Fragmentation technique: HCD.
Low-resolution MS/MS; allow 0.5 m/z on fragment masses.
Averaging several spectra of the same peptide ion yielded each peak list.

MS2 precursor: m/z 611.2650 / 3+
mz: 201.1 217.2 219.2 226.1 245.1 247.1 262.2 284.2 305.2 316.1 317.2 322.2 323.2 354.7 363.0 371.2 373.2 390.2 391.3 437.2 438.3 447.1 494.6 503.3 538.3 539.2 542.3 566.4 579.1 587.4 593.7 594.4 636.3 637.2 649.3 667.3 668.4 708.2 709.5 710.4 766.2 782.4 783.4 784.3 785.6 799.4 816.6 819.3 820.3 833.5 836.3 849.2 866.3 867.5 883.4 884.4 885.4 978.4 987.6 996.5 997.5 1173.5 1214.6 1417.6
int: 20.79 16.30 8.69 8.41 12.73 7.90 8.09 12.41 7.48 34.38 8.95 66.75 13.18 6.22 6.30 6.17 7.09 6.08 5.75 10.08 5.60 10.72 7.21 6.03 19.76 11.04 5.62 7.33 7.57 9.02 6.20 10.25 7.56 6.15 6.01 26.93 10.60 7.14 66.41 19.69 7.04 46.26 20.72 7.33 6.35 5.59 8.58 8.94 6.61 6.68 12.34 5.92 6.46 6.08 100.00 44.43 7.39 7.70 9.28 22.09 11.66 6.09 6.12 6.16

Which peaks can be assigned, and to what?
883.4,y7
322.2,y2
782.4,y6
884.4,y7 13C
316.1,b3
667.3,y5
996.5,y8
201.1,b2
783.4,y6 13C
538.3,y4
836.3,b7
997.5,y8 13C
447.1,b4
668.4,y5 13C
594.4,b5
437.2,y3
819.3,b7-NH3
219.2,y3++
816.6,y13++
978.4,y8-H2O
305.2,y2-NH3
708.2,b6
866.3,y7-NH3
649.3,y5-H2O

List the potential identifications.
- AEDMFNQLTDETDFR - 0.99

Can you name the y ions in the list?
y2, y3, y4, y5, y6, y7, y8 and y13.